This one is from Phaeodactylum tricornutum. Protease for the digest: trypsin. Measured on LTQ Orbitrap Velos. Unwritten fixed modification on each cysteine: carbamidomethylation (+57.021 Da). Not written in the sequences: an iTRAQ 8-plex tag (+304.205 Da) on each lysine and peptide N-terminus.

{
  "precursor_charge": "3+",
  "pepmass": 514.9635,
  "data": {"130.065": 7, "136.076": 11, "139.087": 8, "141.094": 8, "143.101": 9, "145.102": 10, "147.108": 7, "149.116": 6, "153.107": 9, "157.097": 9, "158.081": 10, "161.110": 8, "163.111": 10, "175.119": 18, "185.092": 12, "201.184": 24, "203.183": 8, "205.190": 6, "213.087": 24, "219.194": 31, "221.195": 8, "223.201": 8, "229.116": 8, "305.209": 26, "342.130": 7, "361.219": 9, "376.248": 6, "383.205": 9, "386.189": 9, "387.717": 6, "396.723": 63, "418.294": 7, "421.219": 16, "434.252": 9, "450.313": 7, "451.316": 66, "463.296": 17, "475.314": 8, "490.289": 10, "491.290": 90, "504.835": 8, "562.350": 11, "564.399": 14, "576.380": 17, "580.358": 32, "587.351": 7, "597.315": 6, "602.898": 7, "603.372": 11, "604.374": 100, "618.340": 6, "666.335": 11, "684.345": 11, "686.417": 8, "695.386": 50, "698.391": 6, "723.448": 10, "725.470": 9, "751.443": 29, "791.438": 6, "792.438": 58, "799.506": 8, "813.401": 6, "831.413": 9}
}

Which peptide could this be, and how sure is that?
#1 WLFPDQ[+0.9840]K | almost certain, 99%

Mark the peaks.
{"185.092": "int(PD-CO)", "213.087": "int(PD)", "305.209": "cleaved tag", "342.130": "int(PDQ[+0.9840])", "387.717": "y(4)-H2O++", "396.723": "y(4)++", "451.316": "y(1)+", "463.296": "a(1)+", "491.290": "b(1)+", "562.350": "y(2)-H2O+", "576.380": "a(2)+", "580.358": "y(2)+", "604.374": "b(2)+", "695.386": "y(3)+", "723.448": "a(3)+", "751.443": "b(3)+", "792.438": "y(4)+"}

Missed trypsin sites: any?
No site was missed.

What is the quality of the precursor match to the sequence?
m/z calculated: 514.9641. Resulting error: -1.1 ppm.